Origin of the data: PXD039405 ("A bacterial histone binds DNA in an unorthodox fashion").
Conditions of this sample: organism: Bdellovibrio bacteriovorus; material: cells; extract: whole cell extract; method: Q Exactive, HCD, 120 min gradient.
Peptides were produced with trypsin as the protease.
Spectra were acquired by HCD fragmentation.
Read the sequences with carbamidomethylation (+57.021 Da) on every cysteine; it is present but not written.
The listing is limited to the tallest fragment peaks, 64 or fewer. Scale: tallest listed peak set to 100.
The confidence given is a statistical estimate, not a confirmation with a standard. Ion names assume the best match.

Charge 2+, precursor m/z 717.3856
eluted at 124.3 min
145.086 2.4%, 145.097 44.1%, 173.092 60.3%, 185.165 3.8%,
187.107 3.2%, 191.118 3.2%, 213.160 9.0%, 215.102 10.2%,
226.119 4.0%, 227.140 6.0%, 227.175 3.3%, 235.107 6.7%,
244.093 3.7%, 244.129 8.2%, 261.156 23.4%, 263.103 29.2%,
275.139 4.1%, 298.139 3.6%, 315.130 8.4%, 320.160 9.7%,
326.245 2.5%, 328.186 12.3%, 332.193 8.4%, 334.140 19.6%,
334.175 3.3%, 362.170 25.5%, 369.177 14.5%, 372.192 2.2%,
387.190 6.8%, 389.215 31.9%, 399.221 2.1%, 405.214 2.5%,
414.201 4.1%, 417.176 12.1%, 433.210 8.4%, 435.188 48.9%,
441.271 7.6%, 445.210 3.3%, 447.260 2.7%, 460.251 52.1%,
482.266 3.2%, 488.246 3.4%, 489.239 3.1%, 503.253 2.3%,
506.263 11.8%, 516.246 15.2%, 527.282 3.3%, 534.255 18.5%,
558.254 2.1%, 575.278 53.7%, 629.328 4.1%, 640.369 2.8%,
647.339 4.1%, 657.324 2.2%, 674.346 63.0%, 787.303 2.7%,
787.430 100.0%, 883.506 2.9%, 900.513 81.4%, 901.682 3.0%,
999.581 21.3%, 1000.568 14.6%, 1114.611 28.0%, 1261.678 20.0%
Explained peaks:
ion	m/z
y2	261.16
y3	332.19
y4	389.22
y5	460.25
y6	575.28
y7	674.35
y8	787.43
y9	900.51
y10	999.58
y11	1114.61
y12	1261.68
b2	173.09
b3	320.16
b4	435.19
b5	534.26
b6	647.34
y2-NH3	244.13
y6-NH3	558.25
y7-NH3	657.32
b4-H2O	417.18
b5-H2O	516.25
b6-H2O	629.33
a2	145.10
a5	506.26
int(VI-CO)	185.17
int(DV-CO)	187.11
int(VI)	213.16
int(DV)	215.10
int(IL)	227.18
int(FD-CO)	235.11
int(DAG)	244.09
int(FD)	263.10
int(DAGA)	315.13
int(VIL)	326.25
int(DVI)	328.19
int(AFD)	334.14
int(FDV)	362.17
int(LVDA)	399.22
int(AFDV)	433.21
int(DVIL)	441.27
First choice: TAFDVILVDAGANK [99%]
Modifications: none
Formula: C64H104N16O21
Intensity explained: 89%
Bond coverage: 11 of 13
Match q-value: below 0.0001
Protein match: Large ribosomal subunit protein bL12 (rplL, Q6MJ06)
Protein's organism: Bdellovibrio bacteriovorus
Precursor neutral mass: 1432.757 Da